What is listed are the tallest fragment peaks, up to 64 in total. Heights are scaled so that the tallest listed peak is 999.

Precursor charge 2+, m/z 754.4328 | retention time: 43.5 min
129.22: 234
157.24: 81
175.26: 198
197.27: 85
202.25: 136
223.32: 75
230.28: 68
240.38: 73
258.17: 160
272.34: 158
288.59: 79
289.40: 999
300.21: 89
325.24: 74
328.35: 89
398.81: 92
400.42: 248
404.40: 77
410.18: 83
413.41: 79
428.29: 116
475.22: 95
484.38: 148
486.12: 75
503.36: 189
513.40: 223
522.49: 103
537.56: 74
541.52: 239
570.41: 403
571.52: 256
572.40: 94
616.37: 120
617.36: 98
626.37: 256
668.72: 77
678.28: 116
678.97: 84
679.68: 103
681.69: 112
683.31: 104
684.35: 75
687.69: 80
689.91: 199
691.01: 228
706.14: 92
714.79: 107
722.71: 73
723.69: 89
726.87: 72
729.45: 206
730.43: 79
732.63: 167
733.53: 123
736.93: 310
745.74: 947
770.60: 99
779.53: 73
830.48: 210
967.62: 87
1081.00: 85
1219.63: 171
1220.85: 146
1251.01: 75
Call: KEGIIHTLIVDNR
Chance of being right: 0.99
Competing matches: none
Mods: none
Molecular formula: C66H114N20O20
Monoisotopic mass: 1506.8518 Da
Precursor mass error: -0.5 ppm
Precursor neutral mass: 1506.851 Da
Fragment annotation: 157.24 is y1-H2O; 175.26 is y1; 230.28 is a2; 240.38 is b2-H2O; 258.17 is b2; 289.40 is y2; 400.42 is a4; 404.40 is y3; 410.18 is b4-H2O; 428.29 is b4; 484.38 is y8^2; 486.12 is y4-NH3; 503.36 is y4; 513.40 is a5; 541.52 is b5; 616.37 is y5; 678.28 is b6; 729.45 is y6; 730.43 is y6 13C; 745.74 is parent-H2O^2; 779.53 is b7; 830.48 is y7; 967.62 is y8; 1219.63 is b11

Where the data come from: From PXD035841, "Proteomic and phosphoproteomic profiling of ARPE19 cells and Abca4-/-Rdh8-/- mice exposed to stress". Species in the dataset: Homo sapiens and Mus musculus. The sample: genotype: Abca4-/-Rdh8-/- double knockout; material: retina. The digest was prepared with trypsin. Fragmentation: HCD; instrument: Orbitrap Fusion Lumos. Fragment masses are of low resolution, good to about 0.5 m/z.